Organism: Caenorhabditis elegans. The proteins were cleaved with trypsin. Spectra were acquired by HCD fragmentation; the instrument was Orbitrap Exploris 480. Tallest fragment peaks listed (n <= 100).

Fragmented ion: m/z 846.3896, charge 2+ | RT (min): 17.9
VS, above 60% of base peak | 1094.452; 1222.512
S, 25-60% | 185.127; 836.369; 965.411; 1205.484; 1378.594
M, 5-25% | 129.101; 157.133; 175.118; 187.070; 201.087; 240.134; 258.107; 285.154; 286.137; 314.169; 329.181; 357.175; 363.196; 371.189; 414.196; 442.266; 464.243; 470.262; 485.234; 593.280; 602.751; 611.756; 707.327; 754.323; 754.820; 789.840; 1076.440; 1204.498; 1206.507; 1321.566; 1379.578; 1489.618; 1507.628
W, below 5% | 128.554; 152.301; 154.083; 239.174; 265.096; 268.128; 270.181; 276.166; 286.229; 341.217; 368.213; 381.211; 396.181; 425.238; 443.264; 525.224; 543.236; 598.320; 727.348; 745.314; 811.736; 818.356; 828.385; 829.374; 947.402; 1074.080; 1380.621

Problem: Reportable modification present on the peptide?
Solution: No, none.

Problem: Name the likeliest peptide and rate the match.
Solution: IAEGVQEEENETSTR
P(correct): 99%

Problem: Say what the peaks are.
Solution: a2 (157.133), y1 (175.118), b2 (185.127), int(EG) (187.070), int(AE) (201.087), int(QE) (258.107), int(EGV-18) (268.128), y2 (276.166), int(GVQ) (285.154), int(EGV) (286.137), b3 (314.169), int(VQE) (357.175), y3 (363.196), b4 (371.189), int(EGVQ) (414.196), a5 (442.266), y4 (464.243), b5 (470.262), y5 (593.280), b6 (598.320), y10-18^2 (602.751), y10^2 (611.756), y6 (707.327), b7 (727.348), y13-18^2 (745.314), y13^2 (754.323), y13^2+i (754.820), y14^2 (789.840), y7-18 (818.356), y7 (836.369), y8-18 (947.402), y8 (965.411), y9-18 (1076.440), y9 (1094.452), y10-18 (1204.498), y10-17 (1205.484), y10 (1222.512), y11 (1321.566), y12 (1378.594), y13-18 (1489.618), y13 (1507.628)